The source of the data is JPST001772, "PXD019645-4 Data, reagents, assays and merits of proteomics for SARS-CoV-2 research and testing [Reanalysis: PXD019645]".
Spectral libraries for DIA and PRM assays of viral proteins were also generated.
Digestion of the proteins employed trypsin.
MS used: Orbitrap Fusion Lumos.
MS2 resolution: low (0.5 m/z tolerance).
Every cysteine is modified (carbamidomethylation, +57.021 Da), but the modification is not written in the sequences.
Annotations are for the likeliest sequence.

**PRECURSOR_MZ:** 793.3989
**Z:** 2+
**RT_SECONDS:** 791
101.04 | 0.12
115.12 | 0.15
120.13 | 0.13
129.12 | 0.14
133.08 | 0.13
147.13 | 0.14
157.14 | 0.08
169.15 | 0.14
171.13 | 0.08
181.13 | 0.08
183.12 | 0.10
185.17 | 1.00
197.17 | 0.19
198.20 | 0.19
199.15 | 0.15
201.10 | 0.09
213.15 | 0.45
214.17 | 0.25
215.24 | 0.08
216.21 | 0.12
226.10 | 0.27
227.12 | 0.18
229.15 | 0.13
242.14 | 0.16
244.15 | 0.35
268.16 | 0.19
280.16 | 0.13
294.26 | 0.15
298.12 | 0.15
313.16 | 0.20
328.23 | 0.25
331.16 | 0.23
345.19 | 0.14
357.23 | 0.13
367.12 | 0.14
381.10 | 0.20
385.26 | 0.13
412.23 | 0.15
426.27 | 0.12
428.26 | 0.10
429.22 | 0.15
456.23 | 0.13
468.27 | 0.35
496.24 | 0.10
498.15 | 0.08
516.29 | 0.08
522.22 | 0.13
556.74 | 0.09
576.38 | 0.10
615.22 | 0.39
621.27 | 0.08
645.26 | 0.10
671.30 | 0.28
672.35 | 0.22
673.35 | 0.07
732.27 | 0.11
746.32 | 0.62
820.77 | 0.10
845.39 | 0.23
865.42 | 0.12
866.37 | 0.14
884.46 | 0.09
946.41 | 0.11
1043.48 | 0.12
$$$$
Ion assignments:
y1 +K 147.13
y2 +F 294.26
y3 +S 381.10
y4 +S 468.27
y5 +F 615.22
y6 +M 746.32
y7 +V 845.39
y8 +T 946.41
y9 +P 1043.48
y9^2+ 522.22
b2 +VL 213.15
b3 +D 328.23
b4 +Q 456.23
y1-18 129.12
a2 185.17
a4 428.26
imm(F) 120.13
Sequence: VLDQSPTVMFSSFK [very high, 99%]
PTMs: none
Calculated monoisotopic mass: 1584.7858 Da
Error: -1.6 ppm
Cleavages seen: 12 of 13
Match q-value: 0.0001
Measured neutral mass: 1584.783 Da
Order taken from the database: V1-L2